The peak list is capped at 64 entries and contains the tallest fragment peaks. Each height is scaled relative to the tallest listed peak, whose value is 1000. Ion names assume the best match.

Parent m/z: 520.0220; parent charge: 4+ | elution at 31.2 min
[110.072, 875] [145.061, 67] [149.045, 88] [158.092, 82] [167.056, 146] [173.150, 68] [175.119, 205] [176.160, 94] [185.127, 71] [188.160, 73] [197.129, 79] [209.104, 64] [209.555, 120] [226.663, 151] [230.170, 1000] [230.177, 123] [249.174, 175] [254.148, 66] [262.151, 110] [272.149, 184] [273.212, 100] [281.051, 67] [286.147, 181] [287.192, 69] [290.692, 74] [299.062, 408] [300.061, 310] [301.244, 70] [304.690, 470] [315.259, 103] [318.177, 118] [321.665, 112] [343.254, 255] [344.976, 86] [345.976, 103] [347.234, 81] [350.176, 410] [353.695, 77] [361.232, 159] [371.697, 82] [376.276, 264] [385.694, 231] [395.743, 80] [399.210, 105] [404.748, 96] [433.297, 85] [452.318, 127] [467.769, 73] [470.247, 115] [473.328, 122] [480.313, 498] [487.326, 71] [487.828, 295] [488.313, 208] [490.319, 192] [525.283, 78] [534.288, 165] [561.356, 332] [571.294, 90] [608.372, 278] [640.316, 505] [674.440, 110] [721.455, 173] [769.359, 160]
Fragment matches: 175.12 (y1), 262.15 (y2), 399.21 (y3), 470.25 (y4), 571.29 (y5), 640.32 (y6), 769.36 (y7), 343.25 (b1), 480.31 (b2), 608.37 (b3), 304.69 (b3^2), 721.46 (b4), 361.23 (b4^2), 404.75 (b5^2), 534.29 (b8^2), 158.09 (y1-17), 395.74 (b5-18^2), 467.77 (b7-18^2), 525.28 (b8-18^2), 315.26 (a1), 452.32 (a2), 145.06 (internal SG), 209.10 (internal AH), 110.07 (imm H), 230.17 (whole tag)
Sequences that fit:
- [+229.1629]-LHQLSGSDQLES[-18.0106]TAHSR	probable, 85%
PTMs: a TMT 6/10/11-plex tag on the N-terminus and dehydration on S12 | Chemical formula: C84[13C]4H142N27[15N]O30 | Monoisotopic mass: 2076.0551 Da | Share of listed intensity explained: 51% | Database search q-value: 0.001 | Source protein: C-Jun-amino-terminal kinase-interacting protein 4 (SPAG9, O60271) | Observed mass: 2076.059 Da | Residues whose order the peaks leave open: G6-D8, Q9-L10

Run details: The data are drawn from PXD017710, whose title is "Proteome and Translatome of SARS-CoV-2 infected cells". The sample originates from Homo sapiens. Conditions of this sample: run type: fraction series; material: cells; fraction: 7. Proteins were subjected to digestion with trypsin. Acquisition details: instrument Q Exactive HF, fragmentation HCD.